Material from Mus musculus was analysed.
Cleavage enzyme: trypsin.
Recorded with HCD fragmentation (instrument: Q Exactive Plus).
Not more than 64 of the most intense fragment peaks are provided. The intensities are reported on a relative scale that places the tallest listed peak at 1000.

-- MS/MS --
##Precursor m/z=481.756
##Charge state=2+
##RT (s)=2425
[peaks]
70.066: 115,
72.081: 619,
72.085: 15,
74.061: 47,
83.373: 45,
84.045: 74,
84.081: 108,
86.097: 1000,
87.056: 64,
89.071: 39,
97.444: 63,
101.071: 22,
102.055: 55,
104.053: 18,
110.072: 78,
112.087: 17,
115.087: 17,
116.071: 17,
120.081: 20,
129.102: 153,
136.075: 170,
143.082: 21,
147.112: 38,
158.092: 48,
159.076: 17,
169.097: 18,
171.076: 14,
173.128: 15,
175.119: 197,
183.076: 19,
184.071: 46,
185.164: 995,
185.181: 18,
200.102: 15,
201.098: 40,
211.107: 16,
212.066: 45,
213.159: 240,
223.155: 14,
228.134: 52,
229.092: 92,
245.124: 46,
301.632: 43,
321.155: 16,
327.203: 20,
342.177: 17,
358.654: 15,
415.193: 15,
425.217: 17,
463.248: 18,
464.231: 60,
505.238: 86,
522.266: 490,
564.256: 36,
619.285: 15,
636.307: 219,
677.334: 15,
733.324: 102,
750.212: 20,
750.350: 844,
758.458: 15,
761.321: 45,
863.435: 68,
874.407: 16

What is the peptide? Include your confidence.
VINNPSYR [99%]

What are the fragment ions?
immonium P 70.066, immonium V 72.081, immonium L/I 86.097, immonium N 87.056, immonium R-NH3 112.087, immonium Y 136.075, y1-NH3 158.092, y1 175.119, a2 185.164, int NN-CO 201.098, b2 213.159, int IN 228.134, int NN 229.092, y2-NH3 321.155, b3 327.203, int INN 342.177, y3 425.217, y4-NH3 505.238, y4 522.266, y5-NH3 619.285, y5 636.307, y6-NH3 733.324, y6 750.350, y7 863.435

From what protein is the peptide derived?
2-hydroxyacylsphingosine 1-beta-galactosyltransferase (Ugt8, Q64676), residues 416 to 423.